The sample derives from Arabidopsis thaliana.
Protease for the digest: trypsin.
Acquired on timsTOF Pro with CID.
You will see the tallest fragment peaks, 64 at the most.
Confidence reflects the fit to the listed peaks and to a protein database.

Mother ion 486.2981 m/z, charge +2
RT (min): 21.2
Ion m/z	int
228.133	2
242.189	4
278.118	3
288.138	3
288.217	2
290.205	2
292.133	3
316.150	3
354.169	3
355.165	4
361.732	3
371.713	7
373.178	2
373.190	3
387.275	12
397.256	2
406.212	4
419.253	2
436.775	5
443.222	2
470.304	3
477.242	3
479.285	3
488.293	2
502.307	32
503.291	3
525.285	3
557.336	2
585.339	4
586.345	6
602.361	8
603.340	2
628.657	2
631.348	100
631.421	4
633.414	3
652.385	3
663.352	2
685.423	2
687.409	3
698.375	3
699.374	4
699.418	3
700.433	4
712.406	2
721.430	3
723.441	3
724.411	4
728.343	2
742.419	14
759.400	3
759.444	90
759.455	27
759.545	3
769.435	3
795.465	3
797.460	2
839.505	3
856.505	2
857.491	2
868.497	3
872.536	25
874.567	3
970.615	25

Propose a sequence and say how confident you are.
VLKEDVLR (99%)

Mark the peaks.
631.348: y5
759.444: y6
502.307: y4
872.536: y7
742.419: y6-NH3
387.275: y3
371.713: y6-NH3++
436.775: y7++
355.165: KED-H2O internal
242.189: LK internal
585.339: b5
470.304: b4
557.336: a5
373.178: KED internal

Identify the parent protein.
Lipoamide acyltransferase component of branched-chain alpha-keto acid dehydrogenase complex, mitochondrial (BCE2, Q9M7Z1), residues 211 to 218; it is shared, with other genes numbering 2.

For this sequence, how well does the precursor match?
Calculated m/z 486.2978 implies an error of +0.5 ppm.